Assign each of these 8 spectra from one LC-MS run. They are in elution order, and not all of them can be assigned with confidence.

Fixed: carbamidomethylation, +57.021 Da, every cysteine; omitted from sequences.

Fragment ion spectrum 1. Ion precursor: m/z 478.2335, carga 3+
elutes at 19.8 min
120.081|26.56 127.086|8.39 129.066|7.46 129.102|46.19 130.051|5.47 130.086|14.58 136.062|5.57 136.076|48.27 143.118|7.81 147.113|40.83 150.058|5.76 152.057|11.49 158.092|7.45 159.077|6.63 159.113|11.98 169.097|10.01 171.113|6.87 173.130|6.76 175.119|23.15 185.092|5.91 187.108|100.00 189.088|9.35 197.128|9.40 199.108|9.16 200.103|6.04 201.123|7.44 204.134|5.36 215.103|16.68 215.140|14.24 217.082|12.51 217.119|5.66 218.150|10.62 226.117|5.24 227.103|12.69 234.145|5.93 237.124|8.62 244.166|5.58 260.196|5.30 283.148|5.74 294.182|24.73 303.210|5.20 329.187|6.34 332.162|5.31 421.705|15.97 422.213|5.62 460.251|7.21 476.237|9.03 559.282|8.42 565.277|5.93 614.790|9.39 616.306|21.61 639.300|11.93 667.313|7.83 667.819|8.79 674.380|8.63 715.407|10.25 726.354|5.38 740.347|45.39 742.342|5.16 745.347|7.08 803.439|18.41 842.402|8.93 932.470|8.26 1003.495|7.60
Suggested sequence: unknown

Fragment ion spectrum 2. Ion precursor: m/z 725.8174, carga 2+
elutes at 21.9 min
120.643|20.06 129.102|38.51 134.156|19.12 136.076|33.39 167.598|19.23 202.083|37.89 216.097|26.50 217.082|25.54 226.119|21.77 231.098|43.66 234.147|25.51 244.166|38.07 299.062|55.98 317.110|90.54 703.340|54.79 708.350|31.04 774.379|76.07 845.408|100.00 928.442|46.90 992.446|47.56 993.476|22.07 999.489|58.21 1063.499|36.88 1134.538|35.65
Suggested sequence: SNDAAM[Oxidation]AAQEEAAR
Posterior probability: 98%
Peak identities: b_2+ 202.083 | b_3+ 317.110 | y_6+ 703.340 | y_7+ 774.379 | y_8+ 845.408 | y_9+ 992.446 | y_10-CH4SO+ 999.489 | y_10+ 1063.499 | y_11+ 1134.538

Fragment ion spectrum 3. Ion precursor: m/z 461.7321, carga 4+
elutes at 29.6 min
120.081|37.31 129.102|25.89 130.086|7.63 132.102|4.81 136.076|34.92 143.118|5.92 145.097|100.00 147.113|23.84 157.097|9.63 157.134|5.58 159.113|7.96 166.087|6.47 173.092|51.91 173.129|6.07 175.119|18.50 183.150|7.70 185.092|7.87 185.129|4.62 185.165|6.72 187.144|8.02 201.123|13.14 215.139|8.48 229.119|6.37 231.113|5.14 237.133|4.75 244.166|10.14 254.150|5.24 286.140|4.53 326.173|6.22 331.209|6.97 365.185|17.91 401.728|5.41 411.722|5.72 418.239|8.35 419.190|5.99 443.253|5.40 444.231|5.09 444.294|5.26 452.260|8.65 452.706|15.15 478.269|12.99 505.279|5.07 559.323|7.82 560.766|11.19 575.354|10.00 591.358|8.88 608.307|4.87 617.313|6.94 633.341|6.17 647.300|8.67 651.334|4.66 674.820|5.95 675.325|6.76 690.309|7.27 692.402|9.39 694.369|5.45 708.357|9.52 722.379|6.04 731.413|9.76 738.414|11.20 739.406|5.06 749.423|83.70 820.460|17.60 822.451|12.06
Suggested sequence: IGDPLDLSTSHGPQNHR
Posterior probability: 90%
Peak identities: a_2+ 143.118 | y_1+ 175.119 | b_3+ 286.140 | y_5++ 326.173 | b_4-H2O+ 365.185 | b_5-H2O+ 478.269 | y_10++ 560.766 | y_11-H2O++ 608.307 | y_11++ 617.313 | y_5+ 651.334 | y_12++ 674.820 | y_12++ isotope 675.325 | y_6+ 708.357

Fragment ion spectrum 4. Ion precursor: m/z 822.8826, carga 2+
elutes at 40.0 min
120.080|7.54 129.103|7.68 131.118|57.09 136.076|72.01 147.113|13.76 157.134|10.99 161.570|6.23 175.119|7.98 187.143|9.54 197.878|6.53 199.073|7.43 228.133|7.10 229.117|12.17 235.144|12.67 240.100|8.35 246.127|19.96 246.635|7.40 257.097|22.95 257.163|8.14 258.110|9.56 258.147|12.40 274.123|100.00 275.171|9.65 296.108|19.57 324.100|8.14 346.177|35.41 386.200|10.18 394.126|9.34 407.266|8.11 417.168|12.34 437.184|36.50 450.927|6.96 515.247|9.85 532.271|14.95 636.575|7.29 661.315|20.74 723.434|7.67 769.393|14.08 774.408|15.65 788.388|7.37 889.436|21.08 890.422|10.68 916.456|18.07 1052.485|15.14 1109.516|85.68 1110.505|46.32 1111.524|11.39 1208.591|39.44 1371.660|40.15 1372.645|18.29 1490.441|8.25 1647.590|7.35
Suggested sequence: LCYVGYN[Deamidated]IEQEQK
Posterior probability: 99%
Peak identities: y_1-H2O+ 129.103 | imm Y 136.076 | y_1+ 147.113 | int. N[Deamidated]I 229.117 | int. EQ-H2O 240.100 | a_2+ 246.127 | y_2-H2O+ 257.163 | int. EQ 258.110 | y_2-NH3+ 258.147 | b_2+ 274.123 | y_2+ 275.171 | int. CY-CO 296.108 | int. CY 324.100 | y_3-H2O+ 386.200 | b_3+ 437.184 | y_4-NH3+ 515.247 | y_4+ 532.271 | y_5+ 661.315 | y_6+ 774.408 | y_7+ 889.436 | y_8+ 1052.485 | y_9+ 1109.516 | y_10+ 1208.591 | y_11+ 1371.660

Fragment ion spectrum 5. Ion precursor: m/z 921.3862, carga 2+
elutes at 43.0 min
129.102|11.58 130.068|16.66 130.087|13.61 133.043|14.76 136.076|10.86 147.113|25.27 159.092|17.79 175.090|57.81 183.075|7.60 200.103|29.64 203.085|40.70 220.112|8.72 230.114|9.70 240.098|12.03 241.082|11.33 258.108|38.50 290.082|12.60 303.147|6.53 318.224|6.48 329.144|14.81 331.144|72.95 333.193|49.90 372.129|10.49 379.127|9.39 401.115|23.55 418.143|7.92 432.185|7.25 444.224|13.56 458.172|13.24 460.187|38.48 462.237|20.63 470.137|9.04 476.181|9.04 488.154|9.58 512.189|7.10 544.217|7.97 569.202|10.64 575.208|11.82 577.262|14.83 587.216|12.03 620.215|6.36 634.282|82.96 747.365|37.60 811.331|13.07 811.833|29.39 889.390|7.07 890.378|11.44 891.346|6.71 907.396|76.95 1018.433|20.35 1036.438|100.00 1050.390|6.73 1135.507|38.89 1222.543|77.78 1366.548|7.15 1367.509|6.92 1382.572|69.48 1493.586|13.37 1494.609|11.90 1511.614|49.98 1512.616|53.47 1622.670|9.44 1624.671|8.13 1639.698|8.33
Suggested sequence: MAQECSAECLGE[Methyl]EWK
Posterior probability: 45%
Lower-ranked matches: MAQECSAE[Methyl]CLGEEWK (40%)
Localization is not certain.
Peak identities, taking the likeliest candidate: y_1-H2O+ 129.102 | y_1-NH3+ 130.087 | imm C(cam) 133.043 | y_1+ 147.113 | imm W 159.092 | a_2+ 175.090 | int. AQ 200.103 | b_2+ 203.085 | int. QE-CO 230.114 | int. QE-H2O 240.098 | int. QE 258.108 | int. EC 290.082 | a_3+ 303.147 | int. AQE 329.144 | b_3+ 331.144 | y_2+ 333.193 | y_3-H2O+ 444.224 | b_4+ 460.187 | y_3+ 462.237 | b_5+ 620.215 | y_13-H2O++ 811.331 | y_13-NH3++ 811.833 | y_9+ 1135.507 | y_10+ 1222.543 | y_11+ 1382.572 | y_12+ 1511.614 | y_12+ isotope 1512.616

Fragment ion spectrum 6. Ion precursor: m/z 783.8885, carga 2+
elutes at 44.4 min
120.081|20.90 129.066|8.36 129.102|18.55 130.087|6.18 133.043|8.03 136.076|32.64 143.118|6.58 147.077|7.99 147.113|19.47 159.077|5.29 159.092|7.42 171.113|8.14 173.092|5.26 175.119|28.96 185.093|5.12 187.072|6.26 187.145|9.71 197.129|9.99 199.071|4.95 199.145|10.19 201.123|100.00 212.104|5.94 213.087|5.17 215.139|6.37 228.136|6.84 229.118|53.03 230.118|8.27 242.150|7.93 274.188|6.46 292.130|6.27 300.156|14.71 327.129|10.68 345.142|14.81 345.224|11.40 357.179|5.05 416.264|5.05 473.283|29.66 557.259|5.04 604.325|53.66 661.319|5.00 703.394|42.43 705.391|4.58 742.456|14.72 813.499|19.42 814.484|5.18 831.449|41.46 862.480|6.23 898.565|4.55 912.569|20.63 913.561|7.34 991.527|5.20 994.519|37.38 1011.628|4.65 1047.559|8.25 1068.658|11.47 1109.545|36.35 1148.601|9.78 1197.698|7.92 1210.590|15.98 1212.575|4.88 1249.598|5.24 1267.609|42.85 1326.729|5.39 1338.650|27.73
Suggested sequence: unknown

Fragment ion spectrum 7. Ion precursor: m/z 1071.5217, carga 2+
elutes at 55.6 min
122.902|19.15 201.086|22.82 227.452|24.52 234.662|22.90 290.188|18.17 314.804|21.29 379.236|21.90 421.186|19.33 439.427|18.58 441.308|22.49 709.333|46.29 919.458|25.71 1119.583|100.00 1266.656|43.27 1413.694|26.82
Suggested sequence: EAVEGQDFFPLTVNYQER
Posterior probability: 90%
Peak identities: b_2+ 201.086 | y_5+ 709.333 | y_9+ 1119.583 | y_10+ 1266.656 | y_11+ 1413.694

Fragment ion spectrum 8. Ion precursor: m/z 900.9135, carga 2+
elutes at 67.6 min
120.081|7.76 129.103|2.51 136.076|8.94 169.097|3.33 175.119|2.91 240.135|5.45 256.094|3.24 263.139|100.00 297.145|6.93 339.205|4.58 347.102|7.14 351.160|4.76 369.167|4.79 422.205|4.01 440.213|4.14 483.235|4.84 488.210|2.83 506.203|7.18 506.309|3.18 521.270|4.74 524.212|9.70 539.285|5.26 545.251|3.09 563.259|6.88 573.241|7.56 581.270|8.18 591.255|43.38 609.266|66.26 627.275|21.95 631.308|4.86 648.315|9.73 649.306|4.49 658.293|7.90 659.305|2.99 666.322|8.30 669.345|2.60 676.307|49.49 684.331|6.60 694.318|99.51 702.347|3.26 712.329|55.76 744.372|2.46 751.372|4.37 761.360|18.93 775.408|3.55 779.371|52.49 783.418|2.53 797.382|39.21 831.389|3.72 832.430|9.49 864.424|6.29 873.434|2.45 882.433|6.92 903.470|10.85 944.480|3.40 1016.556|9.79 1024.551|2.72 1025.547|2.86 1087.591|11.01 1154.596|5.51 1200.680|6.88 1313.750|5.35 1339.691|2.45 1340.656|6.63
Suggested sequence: EAPAAVYELENYGMPF
Posterior probability: 85%
Peak identities: imm F 120.081 | imm Y 136.076 | y_2+ 263.139 | b_5-H2O+ 422.205 | b_5+ 440.213 | b_6-H2O+ 521.270 | b_6+ 539.285 | b_7-H2O+ 684.331 | b_7+ 702.347 | b_8+ 831.389 | b_9+ 944.480

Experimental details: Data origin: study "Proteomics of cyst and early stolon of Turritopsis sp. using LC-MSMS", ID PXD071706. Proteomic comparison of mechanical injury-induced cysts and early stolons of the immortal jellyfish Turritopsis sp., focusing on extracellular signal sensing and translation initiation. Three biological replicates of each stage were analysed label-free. Experimental condition: organism: Turritopsis sp; material: early stolon; treatment: mechanical injury. Proteolytic enzyme: trypsin. MS/MS on LTQ Orbitrap, fragmentation by HCD.